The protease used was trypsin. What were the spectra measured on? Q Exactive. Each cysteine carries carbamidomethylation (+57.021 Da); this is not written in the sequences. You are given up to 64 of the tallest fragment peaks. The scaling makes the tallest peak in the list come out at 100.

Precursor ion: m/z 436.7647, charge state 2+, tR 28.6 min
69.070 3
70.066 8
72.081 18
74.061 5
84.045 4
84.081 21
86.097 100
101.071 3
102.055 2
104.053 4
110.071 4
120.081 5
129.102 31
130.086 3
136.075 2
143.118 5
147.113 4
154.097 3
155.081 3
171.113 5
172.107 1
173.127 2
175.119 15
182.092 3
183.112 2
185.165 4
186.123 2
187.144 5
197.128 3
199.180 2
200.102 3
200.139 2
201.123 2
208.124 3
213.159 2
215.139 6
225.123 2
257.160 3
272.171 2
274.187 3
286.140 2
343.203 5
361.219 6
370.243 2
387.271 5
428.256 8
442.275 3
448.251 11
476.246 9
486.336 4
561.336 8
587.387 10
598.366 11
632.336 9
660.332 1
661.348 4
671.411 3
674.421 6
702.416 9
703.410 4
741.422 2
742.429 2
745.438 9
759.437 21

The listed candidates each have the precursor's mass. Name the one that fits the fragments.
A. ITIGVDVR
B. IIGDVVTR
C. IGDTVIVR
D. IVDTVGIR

Chosen: C (IGDTVIVR). b and y ions that find a matching peak: 4 for A, 2 for B, 9 for C and 3 for D.

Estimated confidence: very strong, 99%
Peak identities: y1 (175.119), y2 (274.187), y3 (387.271), y4 (486.336), y5 (587.387), y6 (702.416), y7 (759.437), b2 (171.113), b3 (286.140), y2-NH3 (257.160), y3-NH3 (370.243), y7-H2O (741.422), a2 (143.118), int(TV-CO) (173.127), int(TV-H2O) (183.112), int(VI-CO) (185.165), int(TV) (201.123), int(VI) (213.159), V immonium (72.081), T immonium (74.061), L/I immonium (86.097)